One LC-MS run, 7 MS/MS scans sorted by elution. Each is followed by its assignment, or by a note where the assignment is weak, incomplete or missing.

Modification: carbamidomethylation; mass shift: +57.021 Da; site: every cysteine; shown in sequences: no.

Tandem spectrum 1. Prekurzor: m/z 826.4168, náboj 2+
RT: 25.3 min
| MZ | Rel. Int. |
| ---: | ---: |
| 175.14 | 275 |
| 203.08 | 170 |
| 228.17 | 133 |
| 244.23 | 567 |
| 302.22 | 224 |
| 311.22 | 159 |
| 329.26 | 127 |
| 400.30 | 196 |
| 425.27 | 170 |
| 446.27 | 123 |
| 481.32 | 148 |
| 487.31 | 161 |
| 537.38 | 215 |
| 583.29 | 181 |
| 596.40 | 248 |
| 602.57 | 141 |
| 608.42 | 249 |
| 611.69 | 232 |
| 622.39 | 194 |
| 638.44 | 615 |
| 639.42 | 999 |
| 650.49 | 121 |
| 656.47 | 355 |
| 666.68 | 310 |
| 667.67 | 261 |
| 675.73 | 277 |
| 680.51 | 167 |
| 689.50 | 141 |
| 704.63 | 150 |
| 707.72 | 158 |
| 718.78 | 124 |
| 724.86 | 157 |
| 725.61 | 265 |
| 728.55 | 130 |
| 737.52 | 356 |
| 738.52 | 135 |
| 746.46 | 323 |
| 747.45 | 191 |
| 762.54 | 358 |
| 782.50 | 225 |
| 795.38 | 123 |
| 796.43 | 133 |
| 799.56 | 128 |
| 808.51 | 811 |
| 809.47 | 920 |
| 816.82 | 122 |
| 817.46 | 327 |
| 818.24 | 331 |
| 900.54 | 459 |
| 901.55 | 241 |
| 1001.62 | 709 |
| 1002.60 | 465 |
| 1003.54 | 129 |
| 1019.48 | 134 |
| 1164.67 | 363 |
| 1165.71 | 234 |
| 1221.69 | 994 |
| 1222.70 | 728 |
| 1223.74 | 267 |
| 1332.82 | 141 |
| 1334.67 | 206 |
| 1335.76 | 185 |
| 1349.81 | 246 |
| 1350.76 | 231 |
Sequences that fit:
1. SDVQGYTYVTHRPK via the M+1 peak, very high
Chemical formula: C73H111N21O23
Explained intensity: 46%
Neutral mass: 1650.819 Da (M+1 peak)
Residues whose order the peaks leave open: P13-K14
Identified fragments: 1221.69 (y10); 1222.70 (y10 iso1); 1001.62 (y8); 638.44 (y5); 244.23 (y2); 1002.60 (y8 iso1); 900.54 (y7); 1164.67 (y9); 737.52 (y6); 175.14 (a2); 1349.81 (y11); 901.55 (y7 iso1); 1165.71 (y9 iso1); 1350.76 (y11 iso1); 782.50 (y13²⁺); 302.22 (b3); 537.38 (y4); 400.30 (y3); 622.39 (a6); 203.08 (b2); 487.31 (b5); 724.86 (y12²⁺); 704.63 (b12²⁺); 738.52 (y6 iso1); 816.82 (prec-H2O²⁺)

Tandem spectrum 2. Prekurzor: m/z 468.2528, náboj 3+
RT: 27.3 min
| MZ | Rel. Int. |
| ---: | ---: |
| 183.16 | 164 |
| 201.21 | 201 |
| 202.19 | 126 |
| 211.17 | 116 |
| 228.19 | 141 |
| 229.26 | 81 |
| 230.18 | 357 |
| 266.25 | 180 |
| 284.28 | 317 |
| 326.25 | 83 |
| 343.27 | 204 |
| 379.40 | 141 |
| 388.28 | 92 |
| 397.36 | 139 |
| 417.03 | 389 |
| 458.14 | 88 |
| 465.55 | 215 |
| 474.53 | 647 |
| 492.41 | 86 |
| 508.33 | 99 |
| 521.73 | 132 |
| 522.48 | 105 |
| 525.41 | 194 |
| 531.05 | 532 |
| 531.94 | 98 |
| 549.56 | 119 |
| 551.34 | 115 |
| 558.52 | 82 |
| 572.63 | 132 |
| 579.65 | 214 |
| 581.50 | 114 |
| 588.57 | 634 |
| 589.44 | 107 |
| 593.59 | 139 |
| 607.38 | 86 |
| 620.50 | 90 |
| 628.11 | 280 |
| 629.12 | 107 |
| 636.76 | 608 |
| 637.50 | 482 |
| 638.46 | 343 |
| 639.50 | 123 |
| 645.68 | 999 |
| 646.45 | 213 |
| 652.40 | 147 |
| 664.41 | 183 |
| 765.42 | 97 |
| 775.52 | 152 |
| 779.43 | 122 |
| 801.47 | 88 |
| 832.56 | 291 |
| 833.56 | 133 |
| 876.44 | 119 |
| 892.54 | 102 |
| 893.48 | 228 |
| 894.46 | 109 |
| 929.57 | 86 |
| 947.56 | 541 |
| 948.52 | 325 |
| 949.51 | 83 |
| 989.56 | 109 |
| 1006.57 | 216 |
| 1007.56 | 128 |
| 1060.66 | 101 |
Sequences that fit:
1. INDLN[Deamidated]GHLQIHK, very high
Chemical formula: C61H99N19O19
Explained intensity: 56%
Neutral mass: 1401.737 Da
Residues whose order the peaks leave open: H11-K12
Identified fragments: 645.68 (y11²⁺); 474.53 (y8²⁺); 588.57 (y10²⁺); 947.56 (y8); 531.05 (y9²⁺); 417.03 (y7²⁺); 638.46 (y5); 948.52 (y8 iso1); 284.28 (y2); 832.56 (y7); 1006.57 (b9); 343.27 (b3); 525.41 (y4); 266.25 (y2-H2O); 775.52 (y6); 228.19 (b2); 397.36 (y3); 833.56 (y7 iso1); 1007.56 (b9 iso1); 639.50 (y5 iso1); 211.17 (b2-NH3); 551.34 (b10-H2O²⁺); 1060.66 (y9); 508.33 (y4-NH3); 765.42 (b7); 388.28 (y6²⁺); 620.50 (y5-H2O or b11-NH3²⁺); 326.25 (b3-NH3)

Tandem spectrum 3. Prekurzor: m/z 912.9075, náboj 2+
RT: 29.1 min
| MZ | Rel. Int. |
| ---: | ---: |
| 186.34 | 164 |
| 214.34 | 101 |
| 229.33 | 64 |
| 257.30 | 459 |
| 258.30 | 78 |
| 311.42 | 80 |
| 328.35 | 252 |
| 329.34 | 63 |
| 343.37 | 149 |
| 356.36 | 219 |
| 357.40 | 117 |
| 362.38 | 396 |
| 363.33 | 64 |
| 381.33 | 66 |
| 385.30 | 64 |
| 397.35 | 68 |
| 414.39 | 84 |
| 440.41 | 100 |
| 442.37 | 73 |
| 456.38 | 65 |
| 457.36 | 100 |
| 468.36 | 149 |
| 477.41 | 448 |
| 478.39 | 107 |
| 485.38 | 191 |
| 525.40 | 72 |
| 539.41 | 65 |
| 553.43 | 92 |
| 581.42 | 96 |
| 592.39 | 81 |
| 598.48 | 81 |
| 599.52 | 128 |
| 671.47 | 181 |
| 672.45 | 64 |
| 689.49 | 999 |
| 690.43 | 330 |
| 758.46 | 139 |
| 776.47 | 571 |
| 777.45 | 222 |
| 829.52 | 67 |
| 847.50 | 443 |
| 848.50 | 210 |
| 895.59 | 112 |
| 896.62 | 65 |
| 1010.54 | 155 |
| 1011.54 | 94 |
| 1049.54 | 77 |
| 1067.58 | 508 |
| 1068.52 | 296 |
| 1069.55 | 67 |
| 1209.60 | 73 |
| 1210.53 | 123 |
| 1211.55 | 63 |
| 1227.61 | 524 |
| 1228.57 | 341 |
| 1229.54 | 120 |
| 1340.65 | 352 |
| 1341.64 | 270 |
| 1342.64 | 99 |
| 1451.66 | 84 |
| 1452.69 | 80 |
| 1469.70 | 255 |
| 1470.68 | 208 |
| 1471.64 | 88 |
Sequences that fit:
1. AANVELCGYASPDN[Deamidated]GGTK, high
Chemical formula: C75H117N21O30S
Explained intensity: 79%
Neutral mass: 1823.800 Da
Residues whose order the peaks leave open: A1-N3, G15-K18
Identified fragments: 689.49 (y7); 776.47 (y8); 1227.61 (y12); 1067.58 (y11); 257.30 (b3); 477.41 (y5); 847.50 (y9); 362.38 (y4); 1340.65 (y13); 1228.57 (y12 iso1); 690.43 (y7 iso1); 1068.52 (y11 iso1); 1341.64 (y13 iso1); 1469.70 (y14); 328.35 (a4); 777.45 (y8 iso1); 356.36 (b4); 848.50 (y9 iso1); 1470.68 (y14 iso1); 485.38 (b5); 671.47 (y7-H2O); 1010.54 (y10); 468.36 (b5-NH3); 758.46 (b7); 1210.53 (y12-NH3); 478.39 (y5 iso1); 457.36 (a5); 581.42 (b6-NH3); 1011.54 (y10 iso1); 1451.66 (y14-H2O); 592.39 (y6); 598.48 (b6); 1209.60 (y12-H2O); 829.52 (y9-H2O); 363.33 (y4 iso1); 229.33 (a3); 1211.55 (y12-NH3 iso1)

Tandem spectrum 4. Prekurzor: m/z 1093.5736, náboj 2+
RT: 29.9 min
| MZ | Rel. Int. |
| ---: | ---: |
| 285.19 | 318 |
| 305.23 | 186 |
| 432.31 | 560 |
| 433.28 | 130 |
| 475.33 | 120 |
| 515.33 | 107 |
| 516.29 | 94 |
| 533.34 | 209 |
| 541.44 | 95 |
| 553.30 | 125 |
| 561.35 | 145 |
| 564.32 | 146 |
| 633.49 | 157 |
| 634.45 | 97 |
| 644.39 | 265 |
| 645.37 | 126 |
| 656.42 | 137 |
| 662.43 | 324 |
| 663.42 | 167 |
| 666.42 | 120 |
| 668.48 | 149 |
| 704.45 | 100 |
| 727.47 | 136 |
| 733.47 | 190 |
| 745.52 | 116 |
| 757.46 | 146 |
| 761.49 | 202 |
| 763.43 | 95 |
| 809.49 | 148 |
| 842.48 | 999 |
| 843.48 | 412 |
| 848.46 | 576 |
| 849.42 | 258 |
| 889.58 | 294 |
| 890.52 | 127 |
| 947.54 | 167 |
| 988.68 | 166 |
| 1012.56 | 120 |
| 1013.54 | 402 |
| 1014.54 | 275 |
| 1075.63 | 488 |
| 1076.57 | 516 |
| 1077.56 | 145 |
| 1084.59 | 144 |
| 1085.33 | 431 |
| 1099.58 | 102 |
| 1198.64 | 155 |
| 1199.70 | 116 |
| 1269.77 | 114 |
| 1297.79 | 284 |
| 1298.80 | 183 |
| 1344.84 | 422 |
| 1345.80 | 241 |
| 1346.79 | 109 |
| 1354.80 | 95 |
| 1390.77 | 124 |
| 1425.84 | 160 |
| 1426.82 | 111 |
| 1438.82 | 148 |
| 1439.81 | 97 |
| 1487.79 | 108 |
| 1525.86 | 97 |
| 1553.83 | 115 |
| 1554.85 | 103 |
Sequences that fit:
1. LREQEAN[Deamidated]GISVVGAGAGTGISAK, very high
Chemical formula: C91H156N28O34
Explained intensity: 44%
Neutral mass: 2185.133 Da
Residues whose order the peaks leave open: L1-E5, G17-T18, G19-I20, S21-K23
Identified fragments: 842.48 (b7); 1344.84 (y16); 843.48 (b7 iso1); 889.58 (y11); 1297.79 (b12); 644.39 (y15²⁺); 1345.80 (y16 iso1); 761.49 (y9); 305.23 (y3); 1298.80 (b12 iso1); 988.68 (y12); 1425.84 (b14); 633.49 (y7); 1198.64 (b11); 1084.59 (prec-H2O²⁺); 656.42 (b5); 727.47 (b6); 890.52 (y11 iso1); 475.33 (y5); 1012.56 (b9); 1199.70 (b11 iso1); 1553.83 (b16); 1269.77 (y15-H2O or a12); 1426.82 (b14 iso1); 1554.85 (b16 iso1); 1099.58 (b10); 704.45 (y8); 1525.86 (a16); 1354.80 (b13)

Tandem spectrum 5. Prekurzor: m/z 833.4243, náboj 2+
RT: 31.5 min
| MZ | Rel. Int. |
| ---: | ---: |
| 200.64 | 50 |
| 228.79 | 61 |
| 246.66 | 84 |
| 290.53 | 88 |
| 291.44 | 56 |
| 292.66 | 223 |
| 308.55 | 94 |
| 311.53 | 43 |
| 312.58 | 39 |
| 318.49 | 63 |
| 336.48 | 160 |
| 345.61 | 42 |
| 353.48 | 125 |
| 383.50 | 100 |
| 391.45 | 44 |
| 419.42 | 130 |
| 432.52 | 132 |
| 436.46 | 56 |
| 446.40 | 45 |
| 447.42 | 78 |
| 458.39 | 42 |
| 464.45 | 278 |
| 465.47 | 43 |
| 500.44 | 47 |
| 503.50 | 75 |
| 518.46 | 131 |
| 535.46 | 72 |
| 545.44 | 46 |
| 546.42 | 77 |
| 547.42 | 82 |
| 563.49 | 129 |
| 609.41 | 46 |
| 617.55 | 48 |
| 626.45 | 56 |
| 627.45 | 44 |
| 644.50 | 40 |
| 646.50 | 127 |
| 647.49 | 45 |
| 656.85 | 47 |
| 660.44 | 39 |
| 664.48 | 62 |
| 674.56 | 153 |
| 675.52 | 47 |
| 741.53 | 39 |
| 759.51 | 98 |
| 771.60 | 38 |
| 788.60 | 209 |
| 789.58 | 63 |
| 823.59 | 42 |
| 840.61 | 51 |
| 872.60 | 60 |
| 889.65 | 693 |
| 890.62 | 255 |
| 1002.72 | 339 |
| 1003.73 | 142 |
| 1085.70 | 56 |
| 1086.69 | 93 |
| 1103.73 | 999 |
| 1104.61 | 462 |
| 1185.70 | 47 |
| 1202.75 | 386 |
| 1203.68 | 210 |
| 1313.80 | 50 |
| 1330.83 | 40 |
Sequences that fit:
1. N[Deamidated]GYQVTITNGNASVVK, high
Chemical formula: C71H116N20O26
Explained intensity: 74%
Neutral mass: 1664.834 Da
Residues whose order the peaks leave open: N1-Y3, V14-K16
Identified fragments: 1103.73 (y11); 889.65 (y9); 1104.61 (y11 iso1); 1202.75 (y12); 1002.72 (y10); 464.45 (b4); 890.62 (y9 iso1); 1203.68 (y12 iso1); 788.60 (y8); 336.48 (b3); 674.56 (y7); 1003.73 (y10 iso1); 432.52 (y4); 563.49 (b5); 646.50 (b6-H2O); 759.51 (b7-H2O); 1086.69 (y11-NH3); 447.42 (b4-NH3); 546.42 (b5-NH3); 503.50 (y5); 535.46 (a5); 789.58 (y8 iso1); 664.48 (b6); 872.60 (y9-NH3); 1085.70 (y11-H2O); 1313.80 (y13-NH3); 617.55 (y6); 675.52 (y7 iso1); 545.44 (b5-H2O); 446.40 (b4-H2O); 465.47 (b4 iso1); 345.61 (y3); 1330.83 (y13); 771.60 (y8-NH3)

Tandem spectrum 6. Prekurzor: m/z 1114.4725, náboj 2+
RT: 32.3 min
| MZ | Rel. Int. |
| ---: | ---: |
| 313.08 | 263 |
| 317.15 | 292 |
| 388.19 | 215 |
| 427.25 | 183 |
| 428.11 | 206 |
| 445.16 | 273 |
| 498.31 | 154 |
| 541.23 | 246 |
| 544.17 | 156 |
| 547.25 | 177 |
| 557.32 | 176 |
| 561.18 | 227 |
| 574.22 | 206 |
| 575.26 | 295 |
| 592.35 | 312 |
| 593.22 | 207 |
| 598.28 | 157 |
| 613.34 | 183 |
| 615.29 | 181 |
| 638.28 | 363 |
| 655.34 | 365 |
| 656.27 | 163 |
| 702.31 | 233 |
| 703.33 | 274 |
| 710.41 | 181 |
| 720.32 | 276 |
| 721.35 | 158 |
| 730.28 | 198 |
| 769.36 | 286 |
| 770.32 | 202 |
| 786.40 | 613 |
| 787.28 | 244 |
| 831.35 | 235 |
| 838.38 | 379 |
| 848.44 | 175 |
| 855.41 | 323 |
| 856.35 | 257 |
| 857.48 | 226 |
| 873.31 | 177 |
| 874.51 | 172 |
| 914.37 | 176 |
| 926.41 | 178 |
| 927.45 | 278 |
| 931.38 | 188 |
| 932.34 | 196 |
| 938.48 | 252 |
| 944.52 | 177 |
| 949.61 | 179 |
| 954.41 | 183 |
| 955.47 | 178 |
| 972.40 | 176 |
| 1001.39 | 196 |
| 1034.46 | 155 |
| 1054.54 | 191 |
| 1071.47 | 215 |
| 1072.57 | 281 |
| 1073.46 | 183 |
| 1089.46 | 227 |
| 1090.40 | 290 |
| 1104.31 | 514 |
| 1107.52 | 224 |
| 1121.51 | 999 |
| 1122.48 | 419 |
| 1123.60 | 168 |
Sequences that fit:
1. DSNAGFQQTSAPQSNNNMSVM, moderate
Neutral mass: 2226.930 Da
Identified fragments: 1121.51 (y10); 1122.48 (y10 iso1); 592.35 (b6); 575.26 (b6-NH3); 317.15 (b3); 720.32 (b7); 703.33 (b7-NH3); 445.16 (b5); 831.35 (b8-NH3); 702.31 (b7-H2O); 1089.46 (b11-H2O); 1107.52 (b11); 388.19 (b4); 428.11 (b5-NH3); 574.22 (b6-H2O); 932.34 (b9-NH3); 931.38 (b9-H2O); 427.25 (b5-H2O); 848.44 (b8); 721.35 (b7 iso1)

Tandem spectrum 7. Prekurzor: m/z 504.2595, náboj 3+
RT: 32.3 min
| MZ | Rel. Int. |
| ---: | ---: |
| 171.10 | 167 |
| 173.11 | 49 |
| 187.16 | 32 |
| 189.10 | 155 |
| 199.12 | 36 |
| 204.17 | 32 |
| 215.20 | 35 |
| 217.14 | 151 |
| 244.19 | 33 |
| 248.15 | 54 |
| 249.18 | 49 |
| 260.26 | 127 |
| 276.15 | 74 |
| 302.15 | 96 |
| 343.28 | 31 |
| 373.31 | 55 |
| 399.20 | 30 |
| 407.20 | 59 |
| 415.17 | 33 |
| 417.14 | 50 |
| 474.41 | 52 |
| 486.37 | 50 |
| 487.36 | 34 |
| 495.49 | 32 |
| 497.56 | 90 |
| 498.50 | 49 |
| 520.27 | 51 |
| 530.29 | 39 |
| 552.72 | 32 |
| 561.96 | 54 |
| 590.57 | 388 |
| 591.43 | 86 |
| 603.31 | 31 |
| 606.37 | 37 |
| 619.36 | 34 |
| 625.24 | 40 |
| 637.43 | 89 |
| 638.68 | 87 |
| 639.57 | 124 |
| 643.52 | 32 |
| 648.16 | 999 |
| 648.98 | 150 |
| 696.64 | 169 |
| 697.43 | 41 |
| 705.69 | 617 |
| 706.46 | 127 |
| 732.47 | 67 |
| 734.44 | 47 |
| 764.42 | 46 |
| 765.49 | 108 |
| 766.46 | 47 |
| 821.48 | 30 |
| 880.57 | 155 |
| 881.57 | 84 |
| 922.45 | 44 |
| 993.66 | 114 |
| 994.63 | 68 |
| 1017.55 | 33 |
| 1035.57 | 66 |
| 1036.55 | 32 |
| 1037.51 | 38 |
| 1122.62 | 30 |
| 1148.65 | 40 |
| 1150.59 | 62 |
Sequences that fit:
1. TDN[Deamidated]GELDKYTLLK, very high
Chemical formula: C66H107N15O25
Explained intensity: 61%
Neutral mass: 1509.757 Da
Residues whose order the peaks leave open: L12-K13
Identified fragments: 648.16 (y11²⁺); 705.69 (y12²⁺); 590.57 (y10²⁺); 696.64 (y12-H2O²⁺); 189.10 (a2); 880.57 (y7); 217.14 (b2); 260.26 (y2); 993.66 (y8); 765.49 (y6); 497.56 (y8²⁺); 637.43 (y5); 881.57 (y7 iso1); 994.63 (y8 iso1); 373.31 (y3); 561.96 (y9²⁺); 474.41 (y4); 766.46 (y6 iso1); 1037.51 (b9); 199.12 (b2-H2O); 187.16 (y3²⁺); 1122.62 (y9)

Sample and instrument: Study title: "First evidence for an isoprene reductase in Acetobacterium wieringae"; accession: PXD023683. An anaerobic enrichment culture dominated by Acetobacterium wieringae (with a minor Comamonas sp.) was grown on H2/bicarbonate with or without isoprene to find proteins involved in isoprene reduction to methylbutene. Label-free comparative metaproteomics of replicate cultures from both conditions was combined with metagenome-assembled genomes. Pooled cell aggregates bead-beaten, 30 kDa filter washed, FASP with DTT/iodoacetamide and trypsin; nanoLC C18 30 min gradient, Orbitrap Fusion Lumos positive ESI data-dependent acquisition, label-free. Proteins were digested with trypsin. Precursors were fragmented using HCD; instrument: Orbitrap Fusion Lumos. Fragments were measured at unit resolution, so match them within 0.5 m/z.